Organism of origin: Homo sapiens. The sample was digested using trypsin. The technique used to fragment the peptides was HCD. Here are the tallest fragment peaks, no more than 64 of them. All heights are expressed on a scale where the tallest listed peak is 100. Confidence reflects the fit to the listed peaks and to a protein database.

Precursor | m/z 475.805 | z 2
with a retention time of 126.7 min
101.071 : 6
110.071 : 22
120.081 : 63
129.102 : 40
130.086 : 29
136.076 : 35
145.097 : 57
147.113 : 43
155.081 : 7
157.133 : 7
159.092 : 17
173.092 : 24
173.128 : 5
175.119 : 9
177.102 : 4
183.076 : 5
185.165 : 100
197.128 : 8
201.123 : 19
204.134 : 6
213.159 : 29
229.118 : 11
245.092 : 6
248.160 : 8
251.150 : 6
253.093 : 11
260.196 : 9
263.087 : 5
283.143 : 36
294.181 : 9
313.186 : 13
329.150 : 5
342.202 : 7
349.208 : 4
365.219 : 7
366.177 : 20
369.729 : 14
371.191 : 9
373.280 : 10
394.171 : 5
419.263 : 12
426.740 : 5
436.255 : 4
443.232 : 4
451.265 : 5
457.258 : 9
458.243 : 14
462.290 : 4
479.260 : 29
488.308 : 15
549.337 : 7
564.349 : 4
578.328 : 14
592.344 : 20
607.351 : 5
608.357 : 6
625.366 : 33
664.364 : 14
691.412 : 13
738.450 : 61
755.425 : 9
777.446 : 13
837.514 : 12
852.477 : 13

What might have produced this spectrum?
LVLHDLLK, confident, 99%

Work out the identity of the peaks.
147.113 is y1, 260.196 is y2, 373.280 is y3, 488.308 is y4, 625.366 is y5, 313.186 is y5^2+, 738.450 is y6, 369.729 is y6^2+, 837.514 is y7, 419.263 is y7^2+, 213.159 is b2, 578.328 is b5, 691.412 is b6, 129.102 is y1-H2O, 130.086 is y1-NH3, 607.351 is y5-H2O, 185.165 is a2, 201.123 is internal DL-CO, 229.118 is internal DL, 251.150 is internal LH, 253.093 is internal HD, 342.202 is internal DLL, 366.177 is internal LHD, 479.260 is internal LHDL, 110.071 is imm. H